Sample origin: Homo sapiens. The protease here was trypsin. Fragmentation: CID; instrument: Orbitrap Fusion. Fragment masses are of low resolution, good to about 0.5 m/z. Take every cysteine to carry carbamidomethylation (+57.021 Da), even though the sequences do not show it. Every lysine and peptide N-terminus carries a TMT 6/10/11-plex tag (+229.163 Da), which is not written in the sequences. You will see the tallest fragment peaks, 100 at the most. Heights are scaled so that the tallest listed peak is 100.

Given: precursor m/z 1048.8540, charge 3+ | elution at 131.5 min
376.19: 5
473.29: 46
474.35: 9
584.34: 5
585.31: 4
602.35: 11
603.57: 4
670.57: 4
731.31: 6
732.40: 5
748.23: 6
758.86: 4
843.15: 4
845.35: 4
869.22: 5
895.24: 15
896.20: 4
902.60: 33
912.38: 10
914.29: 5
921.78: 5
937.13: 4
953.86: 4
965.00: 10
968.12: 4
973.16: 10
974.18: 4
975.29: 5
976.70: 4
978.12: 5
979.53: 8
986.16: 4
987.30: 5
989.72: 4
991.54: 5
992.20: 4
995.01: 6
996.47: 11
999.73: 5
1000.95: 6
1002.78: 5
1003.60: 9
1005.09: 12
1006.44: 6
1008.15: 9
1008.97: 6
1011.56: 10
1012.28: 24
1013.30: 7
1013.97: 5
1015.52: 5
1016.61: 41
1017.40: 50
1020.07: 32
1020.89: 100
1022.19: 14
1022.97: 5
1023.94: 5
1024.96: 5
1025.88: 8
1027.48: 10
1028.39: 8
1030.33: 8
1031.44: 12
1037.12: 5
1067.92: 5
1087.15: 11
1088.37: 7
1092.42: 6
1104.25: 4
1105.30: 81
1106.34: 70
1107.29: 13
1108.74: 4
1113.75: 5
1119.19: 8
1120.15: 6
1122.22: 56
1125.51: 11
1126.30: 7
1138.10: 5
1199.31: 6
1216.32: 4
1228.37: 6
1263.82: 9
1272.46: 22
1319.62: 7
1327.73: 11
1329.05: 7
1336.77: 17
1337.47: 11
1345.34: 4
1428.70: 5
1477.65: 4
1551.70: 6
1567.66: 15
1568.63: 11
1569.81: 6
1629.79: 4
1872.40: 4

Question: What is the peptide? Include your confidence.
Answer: LLEYM(ox)PLPPEEAENGENAGNEEPK (almost certain, 99%)

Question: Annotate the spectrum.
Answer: 376.19 y1 | 473.29 y2 | 474.35 y2+i | 584.34 y3-H2O | 602.35 y3 | 731.31 y4 | 748.23 b4 | 758.86 y12²⁺ | 845.35 y5 | 895.24 b5 | 896.20 b5+i | 902.60 y6 | 965.00 b15²⁺ | 973.16 y7 | 974.18 y7+i | 1011.56 y17-H2O²⁺ | 1020.89 y17²⁺ | 1105.30 b7 | 1106.34 b7+i | 1122.22 b18²⁺ | 1125.51 y19²⁺ | 1272.46 b21²⁺ | 1327.73 b22-H2O²⁺ | 1336.77 b22²⁺ | 1428.70 b10

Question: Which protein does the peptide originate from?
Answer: Apoptosis inhibitor 5 (API5, Q9BZZ5), residues 314 to 337.

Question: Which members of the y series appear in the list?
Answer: y1, y2, y3, y4, y5, y6, y7, y12, y17 and y19.